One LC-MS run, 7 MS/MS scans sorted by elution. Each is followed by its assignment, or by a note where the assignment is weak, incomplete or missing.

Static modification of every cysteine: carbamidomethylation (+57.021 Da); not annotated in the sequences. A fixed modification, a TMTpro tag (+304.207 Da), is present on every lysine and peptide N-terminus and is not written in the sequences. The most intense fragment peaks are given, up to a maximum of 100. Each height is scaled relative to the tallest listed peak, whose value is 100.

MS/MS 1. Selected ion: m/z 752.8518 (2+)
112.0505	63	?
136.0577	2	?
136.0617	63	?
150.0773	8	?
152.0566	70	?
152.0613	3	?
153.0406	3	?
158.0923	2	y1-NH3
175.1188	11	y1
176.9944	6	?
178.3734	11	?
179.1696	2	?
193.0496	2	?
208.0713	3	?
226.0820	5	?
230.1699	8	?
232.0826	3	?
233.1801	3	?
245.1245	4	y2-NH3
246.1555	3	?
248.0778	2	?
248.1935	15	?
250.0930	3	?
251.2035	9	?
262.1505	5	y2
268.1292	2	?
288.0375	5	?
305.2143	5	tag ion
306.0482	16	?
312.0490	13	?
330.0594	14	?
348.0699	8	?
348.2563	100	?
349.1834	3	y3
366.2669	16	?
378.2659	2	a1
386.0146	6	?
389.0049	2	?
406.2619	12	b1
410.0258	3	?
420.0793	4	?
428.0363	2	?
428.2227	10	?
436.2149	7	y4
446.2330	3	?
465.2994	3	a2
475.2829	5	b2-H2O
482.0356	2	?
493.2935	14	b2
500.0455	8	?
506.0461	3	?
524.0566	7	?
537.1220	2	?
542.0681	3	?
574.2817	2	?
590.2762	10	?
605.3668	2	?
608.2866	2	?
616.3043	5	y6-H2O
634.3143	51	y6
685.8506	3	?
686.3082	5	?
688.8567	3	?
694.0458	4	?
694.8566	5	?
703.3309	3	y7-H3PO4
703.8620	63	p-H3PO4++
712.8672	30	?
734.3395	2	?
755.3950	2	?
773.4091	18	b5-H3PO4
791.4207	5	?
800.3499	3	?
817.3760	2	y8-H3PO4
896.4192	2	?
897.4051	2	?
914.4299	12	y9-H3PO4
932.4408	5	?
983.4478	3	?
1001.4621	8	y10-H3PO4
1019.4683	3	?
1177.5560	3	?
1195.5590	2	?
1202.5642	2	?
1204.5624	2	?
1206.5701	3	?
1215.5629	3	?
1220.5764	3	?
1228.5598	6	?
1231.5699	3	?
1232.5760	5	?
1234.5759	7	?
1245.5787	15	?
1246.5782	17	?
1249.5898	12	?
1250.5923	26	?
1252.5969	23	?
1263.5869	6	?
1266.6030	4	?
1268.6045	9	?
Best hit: TSPNS[+79.9663]PTSSSR - good
Protein: Nuclear factor 1 C-type (Nfic, P70255); Species: Mus musculus; Observed mass: 1503.689 Da

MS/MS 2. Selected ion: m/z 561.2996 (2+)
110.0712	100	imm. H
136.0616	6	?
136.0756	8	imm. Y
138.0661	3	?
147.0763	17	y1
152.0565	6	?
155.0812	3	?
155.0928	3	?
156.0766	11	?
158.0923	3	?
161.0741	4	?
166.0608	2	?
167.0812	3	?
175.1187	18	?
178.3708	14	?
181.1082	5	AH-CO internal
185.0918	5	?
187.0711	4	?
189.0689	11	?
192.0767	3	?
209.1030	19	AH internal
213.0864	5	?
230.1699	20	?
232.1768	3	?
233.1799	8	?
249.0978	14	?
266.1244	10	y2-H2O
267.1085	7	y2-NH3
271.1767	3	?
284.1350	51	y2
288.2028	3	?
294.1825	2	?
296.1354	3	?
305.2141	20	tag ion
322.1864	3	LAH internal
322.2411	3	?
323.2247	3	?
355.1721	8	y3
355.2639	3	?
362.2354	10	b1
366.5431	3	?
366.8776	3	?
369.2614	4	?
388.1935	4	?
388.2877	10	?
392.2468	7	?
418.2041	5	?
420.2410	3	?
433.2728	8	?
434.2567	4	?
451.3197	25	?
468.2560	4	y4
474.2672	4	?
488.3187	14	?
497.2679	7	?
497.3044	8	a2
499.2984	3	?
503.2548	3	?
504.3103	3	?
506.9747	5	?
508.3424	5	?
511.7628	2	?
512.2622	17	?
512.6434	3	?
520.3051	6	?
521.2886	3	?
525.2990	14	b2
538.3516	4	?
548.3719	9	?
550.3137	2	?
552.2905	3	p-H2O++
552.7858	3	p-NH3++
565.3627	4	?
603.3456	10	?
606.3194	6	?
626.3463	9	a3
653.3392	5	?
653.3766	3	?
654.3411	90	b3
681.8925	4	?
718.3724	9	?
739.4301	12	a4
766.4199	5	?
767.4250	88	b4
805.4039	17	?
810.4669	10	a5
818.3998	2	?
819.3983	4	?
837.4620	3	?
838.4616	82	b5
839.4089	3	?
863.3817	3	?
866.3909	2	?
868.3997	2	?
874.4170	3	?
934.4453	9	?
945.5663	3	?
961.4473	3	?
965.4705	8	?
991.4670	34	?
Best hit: GYELAHQ - firm
Protein: Glutathione hydrolase 1 proenzyme (Ggt1, Q60928); Species: Mus musculus; Observed mass: 1120.585 Da

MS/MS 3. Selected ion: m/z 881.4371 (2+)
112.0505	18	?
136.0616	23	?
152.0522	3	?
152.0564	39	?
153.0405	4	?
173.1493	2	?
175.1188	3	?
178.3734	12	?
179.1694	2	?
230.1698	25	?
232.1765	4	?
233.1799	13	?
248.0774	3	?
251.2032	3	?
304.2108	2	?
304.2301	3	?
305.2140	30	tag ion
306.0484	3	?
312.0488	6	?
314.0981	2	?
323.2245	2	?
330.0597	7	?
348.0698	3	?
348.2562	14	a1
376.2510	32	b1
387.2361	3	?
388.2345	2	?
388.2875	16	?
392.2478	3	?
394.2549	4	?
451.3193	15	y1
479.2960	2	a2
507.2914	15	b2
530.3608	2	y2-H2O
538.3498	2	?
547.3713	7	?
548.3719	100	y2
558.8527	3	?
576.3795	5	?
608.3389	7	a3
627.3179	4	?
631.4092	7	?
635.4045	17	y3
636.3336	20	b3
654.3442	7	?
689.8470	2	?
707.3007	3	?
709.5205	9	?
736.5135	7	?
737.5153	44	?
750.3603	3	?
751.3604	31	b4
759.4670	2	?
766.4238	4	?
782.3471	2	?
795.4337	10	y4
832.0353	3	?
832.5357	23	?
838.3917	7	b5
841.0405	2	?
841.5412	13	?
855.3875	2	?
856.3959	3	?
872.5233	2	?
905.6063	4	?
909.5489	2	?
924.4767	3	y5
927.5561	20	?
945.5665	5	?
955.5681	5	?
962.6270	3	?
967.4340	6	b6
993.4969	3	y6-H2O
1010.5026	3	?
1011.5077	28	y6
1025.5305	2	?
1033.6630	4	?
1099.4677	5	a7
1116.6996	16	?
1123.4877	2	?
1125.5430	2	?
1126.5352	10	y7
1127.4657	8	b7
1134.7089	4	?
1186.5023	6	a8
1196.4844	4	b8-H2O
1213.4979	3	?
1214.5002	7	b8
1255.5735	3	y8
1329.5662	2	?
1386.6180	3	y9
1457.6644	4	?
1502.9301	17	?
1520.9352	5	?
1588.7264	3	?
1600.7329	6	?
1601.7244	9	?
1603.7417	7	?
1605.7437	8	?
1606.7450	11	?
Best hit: AMEN[+0.9840]SECSPK - firm
Protein: Colipase (Clps, Q9CQC2); Species: Mus musculus; Observed mass: 1760.860 Da

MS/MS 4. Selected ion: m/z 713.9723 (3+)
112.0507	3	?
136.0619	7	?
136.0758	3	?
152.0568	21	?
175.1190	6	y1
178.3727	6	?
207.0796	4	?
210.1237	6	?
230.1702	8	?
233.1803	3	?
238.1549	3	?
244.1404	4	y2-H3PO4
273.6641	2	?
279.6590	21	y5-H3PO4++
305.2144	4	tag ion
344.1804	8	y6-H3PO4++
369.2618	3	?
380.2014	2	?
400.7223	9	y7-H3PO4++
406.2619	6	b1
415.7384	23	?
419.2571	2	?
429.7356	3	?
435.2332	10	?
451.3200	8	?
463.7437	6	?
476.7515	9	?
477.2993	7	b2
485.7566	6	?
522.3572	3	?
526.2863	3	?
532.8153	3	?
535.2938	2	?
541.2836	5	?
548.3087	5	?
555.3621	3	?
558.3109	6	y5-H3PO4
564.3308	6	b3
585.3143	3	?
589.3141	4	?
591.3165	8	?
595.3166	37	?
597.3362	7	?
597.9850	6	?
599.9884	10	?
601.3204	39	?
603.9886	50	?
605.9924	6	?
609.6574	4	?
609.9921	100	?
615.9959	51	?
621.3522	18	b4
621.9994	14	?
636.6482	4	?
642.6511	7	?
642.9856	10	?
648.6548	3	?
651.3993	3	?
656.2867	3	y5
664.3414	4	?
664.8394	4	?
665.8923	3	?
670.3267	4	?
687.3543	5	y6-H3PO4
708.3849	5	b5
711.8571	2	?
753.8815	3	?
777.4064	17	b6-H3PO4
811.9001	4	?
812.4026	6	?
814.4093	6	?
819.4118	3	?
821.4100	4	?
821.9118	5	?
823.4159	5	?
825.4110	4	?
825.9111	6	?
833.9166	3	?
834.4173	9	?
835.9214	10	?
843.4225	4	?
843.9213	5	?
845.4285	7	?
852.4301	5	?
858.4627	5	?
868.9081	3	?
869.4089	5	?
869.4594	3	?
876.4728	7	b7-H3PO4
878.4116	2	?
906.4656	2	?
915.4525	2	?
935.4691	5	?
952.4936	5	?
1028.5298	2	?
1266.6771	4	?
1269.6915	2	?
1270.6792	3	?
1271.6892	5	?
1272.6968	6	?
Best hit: TASGSS[+79.9663]VTS[+79.9663]LEGTRS[+79.9663]R - tentative or TASGSS[+79.9663]VT[+79.9663]SLEGTRS[+79.9663]R - speculative or TASGSSVT[+79.9663]S[+79.9663]LEGTRS[+79.9663]R - speculative or TASGSS[+79.9663]VTS[+79.9663]LEGT[+79.9663]RSR - speculative
The fragments leave the site open.
Protein: Protein NDRG1 (Ndrg1, Q62433); Species: Mus musculus; Observed mass: 2138.895 Da

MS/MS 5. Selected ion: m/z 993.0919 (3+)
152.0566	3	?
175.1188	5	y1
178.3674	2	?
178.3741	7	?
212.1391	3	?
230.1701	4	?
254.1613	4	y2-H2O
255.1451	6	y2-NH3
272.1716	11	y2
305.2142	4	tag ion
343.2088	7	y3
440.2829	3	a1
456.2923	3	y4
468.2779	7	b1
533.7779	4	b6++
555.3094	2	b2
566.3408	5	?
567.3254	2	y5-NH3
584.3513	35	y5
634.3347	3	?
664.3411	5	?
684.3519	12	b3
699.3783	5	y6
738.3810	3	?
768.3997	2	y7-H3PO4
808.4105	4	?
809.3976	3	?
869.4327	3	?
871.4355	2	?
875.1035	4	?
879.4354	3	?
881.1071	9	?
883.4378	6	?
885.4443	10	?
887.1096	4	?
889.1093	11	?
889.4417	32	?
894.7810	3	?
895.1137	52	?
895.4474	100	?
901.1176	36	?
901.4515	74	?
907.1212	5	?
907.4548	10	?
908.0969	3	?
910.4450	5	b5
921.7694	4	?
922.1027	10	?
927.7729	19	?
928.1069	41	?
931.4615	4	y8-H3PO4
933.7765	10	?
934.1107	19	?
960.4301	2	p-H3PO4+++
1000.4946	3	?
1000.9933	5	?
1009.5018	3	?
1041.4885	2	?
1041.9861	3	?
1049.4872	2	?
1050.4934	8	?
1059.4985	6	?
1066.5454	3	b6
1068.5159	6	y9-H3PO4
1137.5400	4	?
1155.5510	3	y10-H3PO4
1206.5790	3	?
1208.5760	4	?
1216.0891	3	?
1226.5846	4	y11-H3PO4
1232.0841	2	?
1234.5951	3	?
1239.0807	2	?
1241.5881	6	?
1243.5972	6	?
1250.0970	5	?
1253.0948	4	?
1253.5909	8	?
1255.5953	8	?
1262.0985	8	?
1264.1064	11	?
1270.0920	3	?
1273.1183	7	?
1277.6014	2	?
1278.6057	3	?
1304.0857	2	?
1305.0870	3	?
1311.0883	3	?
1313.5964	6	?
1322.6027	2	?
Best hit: YSEPERPS[+79.9663]S[+79.9663]RASHYS[+79.9663]DQLAPR - tentative or YSEPERPS[+79.9663]SRAS[+79.9663]HYS[+79.9663]DQLAPR - speculative or YSEPERPSS[+79.9663]RAS[+79.9663]HYS[+79.9663]DQLAPR - speculative
The fragments leave the site open.
Protein: Protein transport protein Sec16A (Sec16a, E9QAT4); Species: Mus musculus; Observed mass: 2976.254 Da

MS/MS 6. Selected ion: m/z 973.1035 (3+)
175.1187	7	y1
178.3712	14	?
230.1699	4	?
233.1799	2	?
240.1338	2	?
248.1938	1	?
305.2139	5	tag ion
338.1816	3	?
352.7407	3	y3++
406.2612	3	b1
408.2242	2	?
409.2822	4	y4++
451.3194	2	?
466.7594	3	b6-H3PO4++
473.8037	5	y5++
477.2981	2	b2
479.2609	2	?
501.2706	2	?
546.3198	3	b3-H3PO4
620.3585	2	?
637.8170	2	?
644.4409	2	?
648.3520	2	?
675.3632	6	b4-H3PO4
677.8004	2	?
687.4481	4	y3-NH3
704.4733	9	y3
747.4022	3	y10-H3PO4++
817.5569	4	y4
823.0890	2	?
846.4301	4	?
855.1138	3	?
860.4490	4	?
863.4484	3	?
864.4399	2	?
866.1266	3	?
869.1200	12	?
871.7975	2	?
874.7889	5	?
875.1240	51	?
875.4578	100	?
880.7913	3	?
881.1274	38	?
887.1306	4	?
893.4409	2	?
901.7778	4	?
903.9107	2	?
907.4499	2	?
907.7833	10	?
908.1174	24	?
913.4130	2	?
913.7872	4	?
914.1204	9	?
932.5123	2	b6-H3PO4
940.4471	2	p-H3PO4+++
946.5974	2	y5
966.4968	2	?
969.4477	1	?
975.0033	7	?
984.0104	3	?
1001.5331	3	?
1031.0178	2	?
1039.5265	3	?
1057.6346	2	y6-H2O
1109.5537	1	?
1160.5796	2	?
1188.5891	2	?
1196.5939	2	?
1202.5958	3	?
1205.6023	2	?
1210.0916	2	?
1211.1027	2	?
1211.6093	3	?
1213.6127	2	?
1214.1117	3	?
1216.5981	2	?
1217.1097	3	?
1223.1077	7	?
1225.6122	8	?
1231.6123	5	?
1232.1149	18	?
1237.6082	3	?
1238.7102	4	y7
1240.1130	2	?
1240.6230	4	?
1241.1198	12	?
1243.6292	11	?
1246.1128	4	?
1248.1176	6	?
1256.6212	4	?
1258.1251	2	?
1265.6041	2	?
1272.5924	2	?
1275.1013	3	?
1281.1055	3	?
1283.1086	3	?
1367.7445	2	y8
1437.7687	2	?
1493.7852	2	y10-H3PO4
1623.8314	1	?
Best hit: TAS[+79.9663]ETRS[+79.9663]EGS[+79.9663]EYEEIPKR - fair or TASET[+79.9663]RS[+79.9663]EGS[+79.9663]EYEEIPKR - speculative
The fragments leave the site open.
Protein: Protein PRRC2A (Prrc2a, Q7TSC1); Species: Mus musculus; Observed mass: 2916.289 Da

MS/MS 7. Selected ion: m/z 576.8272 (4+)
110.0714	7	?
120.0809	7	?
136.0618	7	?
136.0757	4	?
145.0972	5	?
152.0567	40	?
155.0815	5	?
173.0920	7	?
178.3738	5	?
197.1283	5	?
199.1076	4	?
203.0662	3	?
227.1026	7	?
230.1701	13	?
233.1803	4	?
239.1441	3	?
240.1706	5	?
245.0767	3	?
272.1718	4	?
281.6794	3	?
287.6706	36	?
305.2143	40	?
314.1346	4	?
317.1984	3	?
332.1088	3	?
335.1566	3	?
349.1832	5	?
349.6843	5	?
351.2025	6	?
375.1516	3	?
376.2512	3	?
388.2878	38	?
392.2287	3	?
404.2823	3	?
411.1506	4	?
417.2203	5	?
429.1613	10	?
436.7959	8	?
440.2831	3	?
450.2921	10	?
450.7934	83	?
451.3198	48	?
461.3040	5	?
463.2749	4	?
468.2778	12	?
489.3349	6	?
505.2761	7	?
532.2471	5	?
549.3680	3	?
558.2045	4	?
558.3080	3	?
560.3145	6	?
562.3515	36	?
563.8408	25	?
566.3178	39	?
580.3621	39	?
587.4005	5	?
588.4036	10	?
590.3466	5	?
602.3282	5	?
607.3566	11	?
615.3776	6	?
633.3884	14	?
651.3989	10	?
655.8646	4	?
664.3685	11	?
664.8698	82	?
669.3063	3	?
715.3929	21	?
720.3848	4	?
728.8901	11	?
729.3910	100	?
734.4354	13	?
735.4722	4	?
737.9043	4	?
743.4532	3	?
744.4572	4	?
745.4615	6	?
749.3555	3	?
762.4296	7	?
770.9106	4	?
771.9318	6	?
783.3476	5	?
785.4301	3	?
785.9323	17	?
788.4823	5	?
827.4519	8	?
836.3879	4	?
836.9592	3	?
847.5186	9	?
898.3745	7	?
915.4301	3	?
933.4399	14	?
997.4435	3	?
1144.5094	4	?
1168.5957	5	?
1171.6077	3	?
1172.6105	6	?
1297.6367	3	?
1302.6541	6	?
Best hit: unidentified
Observed mass: 2303.280 Da

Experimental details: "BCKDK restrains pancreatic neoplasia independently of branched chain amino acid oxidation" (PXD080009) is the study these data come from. Derived from Mus musculus. Pancreas ground under liquid nitrogen, lysed with SDC, S-trap tryptic digestion, TMTpro 16-plex labelling, Fe-NTA phosphopeptide enrichment, nanoLC Orbitrap Fusion Lumos with FAIMS, DDA hrMS2. Recorded for this sample: material: pancreas tissue; extract: phosphopeptide enrichment (Fe-NTA). Protein digestion was performed with trypsin. Note that the data were acquired on Orbitrap Fusion Lumos with HCD fragmentation.